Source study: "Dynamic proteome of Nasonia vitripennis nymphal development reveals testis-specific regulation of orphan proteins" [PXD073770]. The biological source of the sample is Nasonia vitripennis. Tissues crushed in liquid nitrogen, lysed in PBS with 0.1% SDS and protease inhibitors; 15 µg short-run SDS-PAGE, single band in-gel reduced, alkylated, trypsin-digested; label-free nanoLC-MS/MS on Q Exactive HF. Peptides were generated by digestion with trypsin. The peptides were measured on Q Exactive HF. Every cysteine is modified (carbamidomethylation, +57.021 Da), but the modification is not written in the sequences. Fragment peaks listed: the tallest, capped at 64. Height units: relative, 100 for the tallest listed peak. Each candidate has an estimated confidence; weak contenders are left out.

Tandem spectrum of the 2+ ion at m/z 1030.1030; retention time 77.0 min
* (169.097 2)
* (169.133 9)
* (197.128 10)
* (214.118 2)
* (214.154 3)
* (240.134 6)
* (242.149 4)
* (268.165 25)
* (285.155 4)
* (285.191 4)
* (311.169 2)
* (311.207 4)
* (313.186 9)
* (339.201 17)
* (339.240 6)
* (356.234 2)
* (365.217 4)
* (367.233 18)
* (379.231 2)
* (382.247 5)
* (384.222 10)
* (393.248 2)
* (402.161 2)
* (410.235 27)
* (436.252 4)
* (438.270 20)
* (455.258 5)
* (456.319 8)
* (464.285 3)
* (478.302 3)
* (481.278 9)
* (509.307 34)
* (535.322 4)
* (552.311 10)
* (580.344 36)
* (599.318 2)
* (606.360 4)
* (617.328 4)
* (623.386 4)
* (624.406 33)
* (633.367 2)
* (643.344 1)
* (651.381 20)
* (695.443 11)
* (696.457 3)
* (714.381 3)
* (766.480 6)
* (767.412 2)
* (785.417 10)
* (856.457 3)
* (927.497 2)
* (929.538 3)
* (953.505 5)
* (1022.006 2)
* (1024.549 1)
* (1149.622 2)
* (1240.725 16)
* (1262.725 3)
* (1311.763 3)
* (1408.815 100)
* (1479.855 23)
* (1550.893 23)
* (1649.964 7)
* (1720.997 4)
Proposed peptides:
- AAPVAVAAPAPLTYAAPAPVIK, 99%
PTMs: none; Backbone bonds with an ion: 13 of 21
Peak identities:
- y4, 456.319
- y6, 624.406
- y7, 695.443
- y8, 766.480
- y9, 929.538
- y12, 1240.725
- y13, 1311.763
- y14, 1408.815
- y15, 1479.855
- y16, 1550.893
- y17, 1649.964
- y18, 1720.997
- b3, 240.134
- b4, 339.201
- b5, 410.235
- b6, 509.307
- b7, 580.344
- b8, 651.381
- b8-H2O, 633.367
- a4, 311.207
- a5, 382.247
- a8, 623.386
- int. AP, 169.097
- int. PV-CO, 169.133
- int. PV, 197.128
- int. AVA, 242.149
- int. APV, 268.165
- int. AAPA, 311.169
- int. AVAA, 313.186
- int. PAPV, 365.217
- int. PVAV, 367.233
- int. PAPL, 379.231
- int. PVAVA, 438.270
- int. PAPVI, 478.302
- int. PLTYAA, 617.328
- int. PAPLTY, 643.344